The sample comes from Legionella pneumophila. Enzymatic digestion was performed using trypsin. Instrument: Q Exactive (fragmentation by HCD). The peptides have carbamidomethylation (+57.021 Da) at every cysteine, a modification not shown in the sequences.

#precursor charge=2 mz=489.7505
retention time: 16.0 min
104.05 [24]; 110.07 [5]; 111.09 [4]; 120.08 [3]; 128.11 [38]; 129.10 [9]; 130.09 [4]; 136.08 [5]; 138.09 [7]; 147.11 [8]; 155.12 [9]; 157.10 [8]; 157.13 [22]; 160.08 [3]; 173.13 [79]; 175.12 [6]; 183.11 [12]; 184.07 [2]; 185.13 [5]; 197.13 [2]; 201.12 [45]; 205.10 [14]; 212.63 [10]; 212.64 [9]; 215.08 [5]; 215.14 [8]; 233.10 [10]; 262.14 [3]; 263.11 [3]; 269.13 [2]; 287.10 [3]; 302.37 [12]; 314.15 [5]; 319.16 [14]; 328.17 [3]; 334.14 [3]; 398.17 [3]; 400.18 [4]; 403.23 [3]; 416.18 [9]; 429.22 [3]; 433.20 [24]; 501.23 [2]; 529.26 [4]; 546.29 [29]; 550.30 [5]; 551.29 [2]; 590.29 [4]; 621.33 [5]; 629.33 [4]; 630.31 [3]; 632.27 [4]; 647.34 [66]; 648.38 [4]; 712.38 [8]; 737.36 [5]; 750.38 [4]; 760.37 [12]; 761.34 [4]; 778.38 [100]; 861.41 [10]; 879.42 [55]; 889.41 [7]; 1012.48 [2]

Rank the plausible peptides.
VTMTLNGDK
Confidence: very high
Runners-up: none in contention

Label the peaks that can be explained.
778.38 y7
173.13 a2
647.34 y6
879.42 y8
201.12 b2
104.05 M immonium
319.16 y3
205.10 TM-CO internal
183.11 b2-H2O
760.37 y7-H2O
233.10 TM internal
861.41 y8-H2O
416.18 y4-NH3
129.10 y1-H2O
147.11 y1
215.14 TL internal
314.15 b3-H2O
215.08 TM-H2O internal
529.26 y5-NH3
761.34 y7-NH3
400.18 LNGD internal
130.09 y1-NH3
629.33 y6-H2O
334.14 TMT internal
262.14 y2
630.31 y6-NH3
287.10 NGD internal
197.13 TL-H2O internal

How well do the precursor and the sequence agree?
The error is +1.3 ppm relative to the theoretical m/z of 489.7499.